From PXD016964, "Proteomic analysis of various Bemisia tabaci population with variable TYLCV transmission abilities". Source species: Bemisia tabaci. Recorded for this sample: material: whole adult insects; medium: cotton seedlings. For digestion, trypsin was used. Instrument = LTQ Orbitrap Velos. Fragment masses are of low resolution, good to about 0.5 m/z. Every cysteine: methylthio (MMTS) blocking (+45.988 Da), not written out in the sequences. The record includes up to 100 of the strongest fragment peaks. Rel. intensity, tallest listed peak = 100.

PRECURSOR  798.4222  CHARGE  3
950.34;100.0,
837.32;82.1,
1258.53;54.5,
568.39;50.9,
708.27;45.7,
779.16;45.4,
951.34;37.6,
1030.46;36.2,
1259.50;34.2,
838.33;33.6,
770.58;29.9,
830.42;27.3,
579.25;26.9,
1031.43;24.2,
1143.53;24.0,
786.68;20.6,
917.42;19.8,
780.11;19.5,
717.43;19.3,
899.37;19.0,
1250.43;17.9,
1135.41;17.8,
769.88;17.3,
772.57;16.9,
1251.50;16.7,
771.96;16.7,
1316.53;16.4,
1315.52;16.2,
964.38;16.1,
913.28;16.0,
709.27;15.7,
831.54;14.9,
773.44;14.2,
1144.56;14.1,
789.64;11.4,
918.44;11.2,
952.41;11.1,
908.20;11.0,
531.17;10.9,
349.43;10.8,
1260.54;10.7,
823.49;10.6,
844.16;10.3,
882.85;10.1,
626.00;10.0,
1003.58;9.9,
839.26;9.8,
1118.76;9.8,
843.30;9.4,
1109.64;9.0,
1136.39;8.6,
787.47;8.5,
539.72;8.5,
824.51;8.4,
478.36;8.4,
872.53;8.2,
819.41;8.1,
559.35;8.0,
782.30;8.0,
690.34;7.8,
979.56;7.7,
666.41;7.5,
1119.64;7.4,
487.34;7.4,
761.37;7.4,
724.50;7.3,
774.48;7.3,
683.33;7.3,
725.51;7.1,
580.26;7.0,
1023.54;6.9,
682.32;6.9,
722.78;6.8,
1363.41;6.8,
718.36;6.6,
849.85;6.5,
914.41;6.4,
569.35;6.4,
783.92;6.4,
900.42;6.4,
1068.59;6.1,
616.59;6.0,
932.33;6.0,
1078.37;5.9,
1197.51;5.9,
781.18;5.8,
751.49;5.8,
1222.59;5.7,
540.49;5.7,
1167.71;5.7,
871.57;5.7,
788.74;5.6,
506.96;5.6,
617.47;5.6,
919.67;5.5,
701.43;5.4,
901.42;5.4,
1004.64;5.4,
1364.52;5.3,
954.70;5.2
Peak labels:
y5 579.25
y6 708.27
y7 837.32
y8 950.34
y9 1078.37
y9 2+ 539.72
y10 1135.41
y10 2+ 568.39
y11 1250.43
y11 2+ 626.00
y14 2+ 782.30
b4 531.17
b5 717.43
b6 830.42
b7 917.42
b8 1030.46
b9 1143.53
b10 1258.53
b11 1315.52
b13 2+ 779.16
b14 2+ 843.30
b15 2+ 908.20
b13-H2O 2+ 769.88
y5 iso1 580.26
y6 iso1 709.27
b5 iso1 718.36
b6 iso1 831.54
y7 iso1 838.33
b7 iso1 918.44
y8 iso1 951.34
b8 iso1 1031.43
y10 iso1 1136.39
b9 iso1 1144.56
y11 iso1 1251.50
b10 iso1 1259.50
b11 iso1 1316.53
Putative IDs:
1) RLNFWLSLLDGKLEETESSR (99%)
Elemental formula: C106H169N29O34 | Theoretical neutral mass: 2392.2387 Da | Precursor error: +2.5 ppm | Bond coverage: 12 of 19 | Protein: Carboxylic ester hydrolase (BEMITA_LOCUS12738, A0A9P0ALL6) | Location: 531-550